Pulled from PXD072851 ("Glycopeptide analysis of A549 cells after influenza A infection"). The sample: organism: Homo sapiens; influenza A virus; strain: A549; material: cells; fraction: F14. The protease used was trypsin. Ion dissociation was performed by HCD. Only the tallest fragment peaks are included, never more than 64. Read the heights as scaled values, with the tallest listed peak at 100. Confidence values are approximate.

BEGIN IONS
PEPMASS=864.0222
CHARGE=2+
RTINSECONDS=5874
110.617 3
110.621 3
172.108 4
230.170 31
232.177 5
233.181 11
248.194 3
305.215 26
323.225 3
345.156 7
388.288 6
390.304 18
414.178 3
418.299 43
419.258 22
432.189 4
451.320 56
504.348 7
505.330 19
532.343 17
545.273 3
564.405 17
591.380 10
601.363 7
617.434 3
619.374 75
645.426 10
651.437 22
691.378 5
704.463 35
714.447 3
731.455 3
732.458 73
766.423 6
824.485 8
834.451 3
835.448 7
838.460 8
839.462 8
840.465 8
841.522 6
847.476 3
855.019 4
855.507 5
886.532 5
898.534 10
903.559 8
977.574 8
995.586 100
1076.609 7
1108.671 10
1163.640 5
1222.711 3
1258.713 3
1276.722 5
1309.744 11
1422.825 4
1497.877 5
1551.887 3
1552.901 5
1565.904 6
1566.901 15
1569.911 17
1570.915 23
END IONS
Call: [+304.2071]-LSNLPGW[+3.9949]SLK[+304.2071] - 90%
Mods: a TMTpro tag on the N-terminus, oxidation to kynurenine on W7 and a TMTpro tag on K10
Calculated mass: 1726.0275 Da
Mass error: +1.4 ppm
Share of listed intensity explained: 69%
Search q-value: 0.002
Taxon: Homo sapiens
Order taken from the database: none
Annotated peaks: 305.215 intact tag, 345.156 internal-PGW[+3.9949], 390.304 a1, 418.299 b1, 432.189 internal-PGW[+3.9949]S, 451.320 y1, 505.330 b2, 545.273 internal-PGW[+3.9949]SL, 564.405 y2, 591.380 a3, 601.363 b3-H2O, 619.374 b3, 651.437 y3, 704.463 a4, 714.447 b4-H2O, 732.458 b4, 824.485 y4-NH3, 855.019 precursor-H2O 2+, 855.507 precursor-NH3 2+, 886.532 b6, 898.534 y5, 977.574 y6-H2O, 995.586 y6, 1076.609 b7, 1108.671 y7, 1163.640 b8, 1222.711 y8, 1258.713 b9-H2O, 1276.722 b9, 1309.744 y9